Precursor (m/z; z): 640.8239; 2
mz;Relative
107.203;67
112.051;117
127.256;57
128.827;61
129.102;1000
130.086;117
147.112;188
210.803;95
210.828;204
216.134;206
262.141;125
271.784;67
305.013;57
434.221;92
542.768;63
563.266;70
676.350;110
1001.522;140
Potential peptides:
  SKEM[Oxidation]ILEATDK	99%
Molecular formula: C53H93N13O21S
Theoretical neutral mass: 1279.6330 Da
Precursor error: +0.2 ppm
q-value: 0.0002
Source protein: Fumarate hydratase class II (fumC, P07343)
Organism: Bacillus subtilis
Neutral mass: 1279.633 Da
Ion assignments:
147.112  y1+
262.141  y2+
434.221  y4+
563.266  y5+
676.350  y6+
216.134  b2+
129.102  y1-H2O+
130.086  y1-NH3+

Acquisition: This one is from Bacillus subtilis subsp. subtilis str. 168. Experimental condition: strain: 168. Enzyme used for proteolysis: trypsin. Acquisition instrument: Q Exactive.